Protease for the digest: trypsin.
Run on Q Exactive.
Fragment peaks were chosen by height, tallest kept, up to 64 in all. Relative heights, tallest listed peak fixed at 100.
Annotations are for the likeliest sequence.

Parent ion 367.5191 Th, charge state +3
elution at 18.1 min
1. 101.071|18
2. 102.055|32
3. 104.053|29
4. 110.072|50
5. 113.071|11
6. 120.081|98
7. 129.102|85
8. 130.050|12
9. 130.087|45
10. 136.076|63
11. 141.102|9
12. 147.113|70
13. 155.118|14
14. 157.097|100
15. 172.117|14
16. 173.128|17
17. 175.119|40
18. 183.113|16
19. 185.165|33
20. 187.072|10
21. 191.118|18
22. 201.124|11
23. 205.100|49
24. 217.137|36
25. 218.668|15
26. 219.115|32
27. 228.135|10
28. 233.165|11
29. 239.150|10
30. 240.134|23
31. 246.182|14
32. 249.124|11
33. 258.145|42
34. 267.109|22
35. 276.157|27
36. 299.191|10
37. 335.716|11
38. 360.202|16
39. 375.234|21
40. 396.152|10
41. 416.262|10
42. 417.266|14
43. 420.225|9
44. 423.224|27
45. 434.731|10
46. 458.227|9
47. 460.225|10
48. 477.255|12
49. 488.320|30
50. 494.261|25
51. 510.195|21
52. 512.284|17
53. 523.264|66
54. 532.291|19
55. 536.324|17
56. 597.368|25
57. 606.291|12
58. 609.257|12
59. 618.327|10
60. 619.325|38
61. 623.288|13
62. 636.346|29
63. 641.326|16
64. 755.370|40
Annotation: 147.113: y1 | 246.182: y2 | 512.284: y4 | 641.326: y5 | 755.370: y6 | 434.731: y7²⁺ | 460.225: b4 | 129.102: y1-H2O | 130.087: y1-NH3 | 205.100: a2 | 396.152: EHE internal | 510.195: NEHE internal | 102.055: immonium E | 104.053: immonium M | 110.072: immonium H
Possible identities:
#1 TMLNEHEVK [high]
Modifications: none
Bond coverage: 6 of 8
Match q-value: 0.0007
Cleavage: one end was not made by the enzyme
Stretches of unproven order: T1-M2, H6-E7